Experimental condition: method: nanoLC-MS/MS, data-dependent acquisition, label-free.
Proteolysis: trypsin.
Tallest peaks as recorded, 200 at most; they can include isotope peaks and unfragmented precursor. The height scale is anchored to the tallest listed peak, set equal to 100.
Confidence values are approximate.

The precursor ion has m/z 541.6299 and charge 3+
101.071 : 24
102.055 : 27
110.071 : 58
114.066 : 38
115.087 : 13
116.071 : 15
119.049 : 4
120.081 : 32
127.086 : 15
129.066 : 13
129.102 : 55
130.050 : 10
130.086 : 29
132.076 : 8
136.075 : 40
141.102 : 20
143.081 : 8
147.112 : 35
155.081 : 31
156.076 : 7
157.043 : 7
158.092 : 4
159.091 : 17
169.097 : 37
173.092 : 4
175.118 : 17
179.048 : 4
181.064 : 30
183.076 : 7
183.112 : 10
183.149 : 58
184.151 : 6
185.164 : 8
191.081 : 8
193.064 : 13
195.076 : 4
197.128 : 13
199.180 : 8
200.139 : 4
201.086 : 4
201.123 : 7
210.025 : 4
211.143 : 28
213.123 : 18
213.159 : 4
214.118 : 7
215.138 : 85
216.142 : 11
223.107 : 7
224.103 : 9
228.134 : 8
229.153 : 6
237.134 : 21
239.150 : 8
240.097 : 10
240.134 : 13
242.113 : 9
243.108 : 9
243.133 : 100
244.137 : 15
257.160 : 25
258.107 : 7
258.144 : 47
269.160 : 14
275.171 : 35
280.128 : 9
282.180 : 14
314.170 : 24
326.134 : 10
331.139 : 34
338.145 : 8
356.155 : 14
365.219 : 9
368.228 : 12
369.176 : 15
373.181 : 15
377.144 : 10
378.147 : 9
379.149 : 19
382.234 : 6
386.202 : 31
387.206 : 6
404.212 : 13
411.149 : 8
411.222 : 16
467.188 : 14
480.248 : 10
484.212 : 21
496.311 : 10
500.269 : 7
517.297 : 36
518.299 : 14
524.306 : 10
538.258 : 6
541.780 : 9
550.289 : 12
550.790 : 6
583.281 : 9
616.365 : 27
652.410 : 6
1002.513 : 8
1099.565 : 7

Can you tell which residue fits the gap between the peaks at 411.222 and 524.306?
The difference is 113.084, which corresponds to leucine or isoleucine (L/I), residue mass 113.084.

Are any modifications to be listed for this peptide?
Modifications to report: none.

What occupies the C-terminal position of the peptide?
Residue: lysine (K).

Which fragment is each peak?
y1 +K (147.112); y2 +Q (275.171); y3 +E (404.212); y4 +L (517.297); y5 +V (616.365); y9 (1002.513); y10 +P (1099.565); y10²⁺ (550.289); b2 +LE (243.133); b3 +A (314.170); b4 +P (411.222); b5 +L (524.306); y1-H2O (129.102); y1-NH3 (130.086); y2-H2O (257.160); y2-NH3 (258.144); y3-H2O (386.202); y4-NH3 (500.269); a2 (215.138); a5 (496.311); int(PGS-H2O) (224.103); int(PGS) (242.113); int(APL) (282.180); int(PGSN) (356.155); int(PLPG) (365.219); int(PGSNQ) (484.212); int(PGSNQV) (583.281); immonium Q (101.071); immonium E (102.055); a2+i (216.142); b2+i (244.137); y3-H2O+i (387.206); y4+i (518.299); y10²⁺+i (550.790)

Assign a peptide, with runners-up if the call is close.
LEAPLPGSNQVLEQK
How sure: 0.99